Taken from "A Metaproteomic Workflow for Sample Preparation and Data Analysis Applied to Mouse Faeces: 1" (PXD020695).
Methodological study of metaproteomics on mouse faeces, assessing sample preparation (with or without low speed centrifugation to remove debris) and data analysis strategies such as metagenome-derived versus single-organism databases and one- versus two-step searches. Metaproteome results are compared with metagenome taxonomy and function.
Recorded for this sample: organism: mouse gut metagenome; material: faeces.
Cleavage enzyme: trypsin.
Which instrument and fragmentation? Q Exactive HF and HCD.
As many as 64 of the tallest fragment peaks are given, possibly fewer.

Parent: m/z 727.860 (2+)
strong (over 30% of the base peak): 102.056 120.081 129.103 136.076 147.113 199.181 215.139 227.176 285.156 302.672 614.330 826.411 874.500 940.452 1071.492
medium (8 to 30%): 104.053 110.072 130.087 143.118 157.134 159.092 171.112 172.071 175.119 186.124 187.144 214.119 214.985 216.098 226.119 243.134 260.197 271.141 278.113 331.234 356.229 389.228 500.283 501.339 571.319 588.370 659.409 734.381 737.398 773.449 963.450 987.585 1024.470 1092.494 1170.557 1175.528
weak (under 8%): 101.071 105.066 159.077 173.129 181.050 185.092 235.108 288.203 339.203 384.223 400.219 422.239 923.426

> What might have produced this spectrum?
#1 IGNVMNPDLYYR (prob. 99%)

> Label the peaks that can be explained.
175.119 → y_1 +R
614.330 → y_4 +LYY
826.411 → y_6 +PD
940.452 → y_7 +N
1071.492 → y_8 +M
1170.557 → y_9 +V
171.112 → b_2 +IG
285.156 → b_3 +N
384.223 → b_4 +V
923.426 → y_7-NH3
143.118 → a_2
356.229 → a_4
271.141 → int. GNV
104.053 → M immonium
136.076 → Y immonium

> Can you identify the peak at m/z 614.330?
m/z 614.330 = y_4; the last 4 residues (LYYR), charge 1+.